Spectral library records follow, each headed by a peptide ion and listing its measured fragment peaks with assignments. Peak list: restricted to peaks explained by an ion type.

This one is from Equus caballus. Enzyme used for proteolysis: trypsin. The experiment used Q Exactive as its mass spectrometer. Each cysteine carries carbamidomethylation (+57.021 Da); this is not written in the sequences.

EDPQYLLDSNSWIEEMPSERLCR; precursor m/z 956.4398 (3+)
101.071 = 9 Q immonium
136.076 = 14 Y immonium
159.092 = 24 W immonium
175.119 = 13 y1
198.124 = 19 internal PQ-CO
226.119 = 100 internal PQ
245.077 = 9 b2
277.155 = 5 internal YL
341.146 = 17 internal DPQ
389.183 = 25 internal PQY
452.179 = 16 b4-H2O
470.189 = 7 b4
502.268 = 7 internal PQYL
524.754 = 6 y8²⁺
525.259 = 6 y8²⁺ iso1
589.277 = 6 y9²⁺
615.242 = 7 b5-H2O
633.252 = 8 b5
803.379 = 6 y12²⁺
846.896 = 7 y13²⁺
900.434 = 12 y7-NH3
917.460 = 5 y7
947.435 = 47 y15²⁺
996.436 = 6 y16-NH3²⁺
1004.945 = 34 y16²⁺
1048.503 = 5 y8
1052.485 = 5 y17-H2O²⁺
1118.032 = 40 y18²⁺
1191.057 = 6 y19-NH3²⁺
1199.565 = 34 y19²⁺
1255.079 = 5 y20-NH3²⁺
1255.574 = 9 y20-NH3²⁺ iso1
Confidence: confident, 98%

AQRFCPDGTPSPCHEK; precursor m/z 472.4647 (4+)
110.072 = 53 H immonium
112.088 = 13 R-NH3 immonium
120.081 = 48 F immonium
129.103 = 39 y1-H2O
130.087 = 23 y1-NH3
133.043 = 36 C(cam) immonium
147.113 = 21 y1
157.098 = 42 internal PS-CO
167.082 = 9 internal PS-H2O
183.077 = 16 b2-NH3
185.092 = 48 internal PS
200.103 = 16 b2
213.087 = 63 internal PD
252.141 = 9 b4²⁺
258.145 = 15 y2-H2O
267.109 = 27 internal HE
270.109 = 34 internal PDG
276.156 = 11 y2
298.097 = 12 internal CH
335.653 = 23 y5²⁺
343.162 = 10 internal GTPS
356.205 = 43 b3
371.157 = 19 internal PDGT
395.151 = 14 internal PCH
413.215 = 42 y3
427.695 = 31 y7²⁺
432.236 = 13 internal QRF
475.278 = 16 a4
503.273 = 22 b4
524.193 = 17 internal PCHE
573.246 = 19 y4
635.310 = 27 a5
663.305 = 44 b5
670.299 = 100 y5
757.331 = 29 y6
854.384 = 56 y7
Confidence: confident, 99%

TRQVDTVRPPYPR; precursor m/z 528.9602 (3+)
112.087 = 21 R-NH3 immonium
136.076 = 19 Y immonium
175.119 = 31 y1
241.130 = 32 b2-NH3
255.145 = 26 y2-NH3
258.157 = 17 b2
315.174 = 22 y5²⁺
478.768 = 27 b8²⁺
493.284 = 100 y8²⁺
532.289 = 23 y4
600.310 = 63 b5
629.341 = 85 y5
664.359 = 36 y11²⁺
701.359 = 19 b6
Confidence: confident, 99%

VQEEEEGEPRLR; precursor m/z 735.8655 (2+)
175.119 = 68 y1
211.108 = 57 b2-NH3
228.135 = 89 b2
259.093 = 33 internal EE
357.177 = 18 b3
428.736 = 33 y7²⁺
524.331 = 35 y4-NH3
541.357 = 100 y4
557.778 = 35 y9²⁺
686.329 = 40 y11²⁺
727.417 = 25 y6
1226.564 = 35 y10-NH3
Confidence: confident, 99%